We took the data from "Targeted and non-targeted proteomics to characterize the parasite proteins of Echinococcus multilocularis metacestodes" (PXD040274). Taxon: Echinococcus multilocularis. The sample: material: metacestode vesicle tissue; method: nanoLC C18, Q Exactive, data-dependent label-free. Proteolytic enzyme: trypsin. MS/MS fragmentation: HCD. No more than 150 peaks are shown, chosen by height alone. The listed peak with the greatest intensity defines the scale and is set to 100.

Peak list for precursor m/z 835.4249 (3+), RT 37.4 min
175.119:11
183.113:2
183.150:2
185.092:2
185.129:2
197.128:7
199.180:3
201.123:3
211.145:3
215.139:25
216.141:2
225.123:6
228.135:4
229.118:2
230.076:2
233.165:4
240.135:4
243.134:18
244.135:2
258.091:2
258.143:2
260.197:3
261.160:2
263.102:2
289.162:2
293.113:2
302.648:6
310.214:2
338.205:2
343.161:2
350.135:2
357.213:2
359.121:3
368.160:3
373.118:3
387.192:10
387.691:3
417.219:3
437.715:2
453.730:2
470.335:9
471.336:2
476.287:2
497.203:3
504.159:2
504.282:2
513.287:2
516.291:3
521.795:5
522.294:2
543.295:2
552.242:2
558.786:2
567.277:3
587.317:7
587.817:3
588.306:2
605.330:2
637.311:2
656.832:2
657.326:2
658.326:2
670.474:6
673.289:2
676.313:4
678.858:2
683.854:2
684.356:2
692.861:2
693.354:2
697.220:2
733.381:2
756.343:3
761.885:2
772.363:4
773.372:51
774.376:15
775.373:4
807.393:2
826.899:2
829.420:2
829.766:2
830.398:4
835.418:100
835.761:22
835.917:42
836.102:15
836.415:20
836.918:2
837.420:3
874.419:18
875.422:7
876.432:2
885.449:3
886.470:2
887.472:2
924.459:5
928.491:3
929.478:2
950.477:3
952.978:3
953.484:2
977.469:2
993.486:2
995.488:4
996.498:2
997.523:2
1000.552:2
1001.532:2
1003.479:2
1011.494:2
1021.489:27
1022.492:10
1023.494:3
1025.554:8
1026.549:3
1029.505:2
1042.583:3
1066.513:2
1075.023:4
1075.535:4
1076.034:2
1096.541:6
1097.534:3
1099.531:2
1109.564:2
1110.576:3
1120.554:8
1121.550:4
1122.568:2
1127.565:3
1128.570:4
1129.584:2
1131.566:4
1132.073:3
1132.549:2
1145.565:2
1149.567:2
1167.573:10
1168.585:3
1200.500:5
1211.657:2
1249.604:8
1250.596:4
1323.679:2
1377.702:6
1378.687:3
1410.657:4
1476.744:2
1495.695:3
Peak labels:
175.119  y1 +R
289.162  y2 +N
417.219  y3 +Q
516.291  y4 +V
676.313  y5 +C[Carbamidomethyl]
773.372  y6 +P
387.192  y6^2
874.419  y7 +T
437.715  y7^2
1021.489  y8 +F
1120.554  y9 +V
1249.604  y10 +E
1377.702  y11 +K
1476.744  y12 +V
1075.023  y17^2
1131.566  y18^2 +I
243.134  b2 +EL
1127.565  b9
692.861  b11^2 +KE
756.343  y6-NH3
1003.479  y8-H2O
1066.513  y17-NH3^2
1122.568  y18-H2O^2
225.123  b2-H2O
338.205  b3-H2O
567.277  b5-H2O
1011.494  b8-NH3
1109.564  b9-H2O
683.854  b11-H2O^2
684.356  b11-NH3^2
733.381  b12-H2O^2
1099.531  b18-H2O^2
215.139  a2
829.420  parent-H2O^3
201.123  int EV-CO
228.135  int IN
229.118  int EV
230.076  int ND
240.135  int EK-H2O
258.091  int PC[Carbamidomethyl]
258.143  int EK
343.161  int IND
357.213  int VKE
359.121  int NDE
504.282  int KEVF
543.295  int EKWV
216.141  a2 M+1
244.135  b2 M+1
387.691  y6^2 M+1
774.376  y6 M+1
775.373  y6 M+2
875.422  y7 M+1
876.432  y7 M+2
1022.492  y8 M+1
1023.494  y8 M+2
1121.550  y9 M+1
1128.570  b9 M+1
1132.073  y18^2 M+1
Interpretation: ELINDEKWVKEVFTPC[Carbamidomethyl]VQNR
Assignment confidence: almost certain
Runners-up: none
Chemical formula: C111H174N30O34S
Intensity explained: 42%
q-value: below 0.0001
From protein: Malate dehydrogenase, cytoplasmic (EmuJ_000417100, A0A068Y451)
Location: 211-230
Protein's organism: Echinococcus multilocularis
Stretches of unproven order: E1-L2, N4-W8